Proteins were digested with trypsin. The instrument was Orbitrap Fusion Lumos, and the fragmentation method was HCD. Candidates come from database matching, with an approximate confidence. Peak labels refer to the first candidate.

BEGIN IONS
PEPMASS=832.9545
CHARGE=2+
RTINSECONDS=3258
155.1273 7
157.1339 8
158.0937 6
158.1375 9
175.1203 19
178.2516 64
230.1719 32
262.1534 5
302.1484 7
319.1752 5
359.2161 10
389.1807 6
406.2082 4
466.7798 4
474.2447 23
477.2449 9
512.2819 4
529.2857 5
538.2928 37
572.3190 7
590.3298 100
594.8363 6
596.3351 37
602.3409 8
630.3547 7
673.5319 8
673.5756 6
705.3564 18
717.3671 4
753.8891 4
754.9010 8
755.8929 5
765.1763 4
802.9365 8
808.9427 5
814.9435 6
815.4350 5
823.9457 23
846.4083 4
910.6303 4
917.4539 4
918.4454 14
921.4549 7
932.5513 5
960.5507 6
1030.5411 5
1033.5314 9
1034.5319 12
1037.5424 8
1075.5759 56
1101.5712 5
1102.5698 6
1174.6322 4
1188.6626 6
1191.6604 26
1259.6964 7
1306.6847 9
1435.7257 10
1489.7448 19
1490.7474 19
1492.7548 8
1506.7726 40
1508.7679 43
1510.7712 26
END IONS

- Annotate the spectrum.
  [(175.1203, "y1"), (262.1534, "y2"), (319.1752, "y3"), (406.2082, "y4"), (477.2449, "y5"), (590.3298, "y6"), (705.3564, "y7"), (1191.6604, "y9"), (596.3351, "y9^2"), (1306.6847, "y10"), (359.2161, "b1"), (474.2447, "b2"), (960.5507, "b4"), (1075.5759, "b5"), (538.2928, "b5^2"), (1188.6626, "b6"), (594.8363, "b6^2"), (1259.6964, "b7"), (630.3547, "b7^2"), (158.0937, "y1-NH3"), (302.1484, "y3-NH3"), (389.1807, "y4-NH3"), (572.3190, "y6-H2O"), (1174.6322, "y9-NH3"), (529.2857, "b5-H2O^2"), (932.5513, "a4"), (823.9457, "prec-H2O^2"), (602.3409, "internal-DK[TMT6plex]E"), (717.3671, "internal-DK[TMT6plex]ED"), (230.1719, "intact tag")]

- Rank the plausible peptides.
  [TMT6plex]-EDK[TMT6plex]EDIASGSR, very strong, 99%

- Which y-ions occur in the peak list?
  y1, y2, y3, y4, y5, y6, y7, y9 and y10.

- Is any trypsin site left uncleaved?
  The chain stayed uncut after K3, which makes 1.

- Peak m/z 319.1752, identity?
  mz=319.1752; ion=y3; description=the last 3 residues (GSR), charge 1+